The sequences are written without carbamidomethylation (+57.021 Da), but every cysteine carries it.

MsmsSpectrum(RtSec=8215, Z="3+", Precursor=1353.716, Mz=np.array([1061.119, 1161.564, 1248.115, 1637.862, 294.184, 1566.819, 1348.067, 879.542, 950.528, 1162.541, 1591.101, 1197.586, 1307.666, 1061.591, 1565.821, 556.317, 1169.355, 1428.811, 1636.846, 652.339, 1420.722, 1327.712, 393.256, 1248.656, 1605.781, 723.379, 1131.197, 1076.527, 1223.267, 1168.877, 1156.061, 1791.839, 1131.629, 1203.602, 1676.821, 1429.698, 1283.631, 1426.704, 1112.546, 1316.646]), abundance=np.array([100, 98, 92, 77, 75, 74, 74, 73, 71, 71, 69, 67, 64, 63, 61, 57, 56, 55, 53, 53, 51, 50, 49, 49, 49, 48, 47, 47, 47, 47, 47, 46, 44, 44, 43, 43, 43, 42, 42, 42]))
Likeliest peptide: VMDRPGNYVEPTIVTGLGHDASIAHTETFAPILYVFK [0.60]
Neutral mass: 4058.126 Da
Marked peaks:
y_2	294.184
y_3	393.256
y_4	556.317
y_7	879.542
y_11	1327.712
y_13	1565.821
y_14	1636.846
b_20++	1076.527
b_23-NH3++	1203.602
y_13 13C	1566.819
y_14 13C	1637.862

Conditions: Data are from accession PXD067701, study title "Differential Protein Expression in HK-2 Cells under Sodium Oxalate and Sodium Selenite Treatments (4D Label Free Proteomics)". Species sampled: Homo sapiens. Recorded for this sample: strain: HK-2; material: cells; treatment: sodium oxalate. Protease for the digest: trypsin. Instrument and fragmentation method: Q Exactive, HCD.